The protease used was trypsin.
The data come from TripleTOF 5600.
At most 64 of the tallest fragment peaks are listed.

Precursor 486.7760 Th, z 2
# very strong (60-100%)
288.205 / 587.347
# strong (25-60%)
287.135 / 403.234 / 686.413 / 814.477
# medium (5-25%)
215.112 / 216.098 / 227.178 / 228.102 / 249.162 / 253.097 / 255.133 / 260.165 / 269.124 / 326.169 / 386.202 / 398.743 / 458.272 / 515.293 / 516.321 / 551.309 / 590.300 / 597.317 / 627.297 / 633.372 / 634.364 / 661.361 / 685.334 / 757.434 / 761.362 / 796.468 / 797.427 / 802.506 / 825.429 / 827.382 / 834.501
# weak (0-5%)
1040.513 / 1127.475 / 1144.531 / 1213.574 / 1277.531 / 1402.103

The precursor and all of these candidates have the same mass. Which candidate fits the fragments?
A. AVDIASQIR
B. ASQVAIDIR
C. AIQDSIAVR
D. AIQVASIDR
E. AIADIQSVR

Answer: B, ASQVAIDIR. Matched b and y ions per candidate: 1 for A, 8 for B, 0 for C, 1 for D and 0 for E.

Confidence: near certain
Matched peaks: y5 = 587.347, y2 = 288.205, y6 = 686.413, b3 = 287.135, y7 = 814.477, y3 = 403.234, y4 = 516.321, b4 = 386.202, y7-H2O++ = 398.743, b3-H2O = 269.124, internal SQ = 216.098, y7-H2O = 796.468